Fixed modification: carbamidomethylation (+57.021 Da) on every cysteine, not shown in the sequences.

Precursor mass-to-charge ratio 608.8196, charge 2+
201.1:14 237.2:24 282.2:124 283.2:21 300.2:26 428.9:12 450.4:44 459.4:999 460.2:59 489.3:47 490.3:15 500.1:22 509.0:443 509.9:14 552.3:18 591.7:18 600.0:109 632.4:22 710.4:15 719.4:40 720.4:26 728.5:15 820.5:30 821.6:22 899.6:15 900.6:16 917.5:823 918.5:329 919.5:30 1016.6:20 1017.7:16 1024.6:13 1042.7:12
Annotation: [(489.3, "y3"), (632.4, "y4"), (719.4, "y5"), (820.5, "y6"), (917.5, "y7"), (459.4, "y7++"), (1016.6, "y8"), (509.0, "y8++"), (201.1, "b2"), (300.2, "b3"), (728.5, "b7"), (450.4, "y7-H2O++"), (282.2, "b3-H2O"), (710.4, "b7-H2O"), (600.0, "prec-H2O++"), (490.3, "y3 iso1"), (918.5, "y7 iso1"), (1017.7, "y8 iso1")]
ID: LSVPTSE[+14.0157]WQR
Match probability: 0.90
Modified residues: methylation on E7; Theoretical neutral mass: 1215.6248 Da; Precursor mass error: -0.1 ppm; Explained intensity: 91%; Cleavages seen: 6 of 9; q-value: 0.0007; Observed mass: 1215.625 Da

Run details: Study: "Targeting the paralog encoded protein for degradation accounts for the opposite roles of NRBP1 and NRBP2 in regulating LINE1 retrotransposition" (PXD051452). The specimen is from Homo sapiens. Proteins were digested with trypsin. MS2 resolution: low (0.5 m/z tolerance).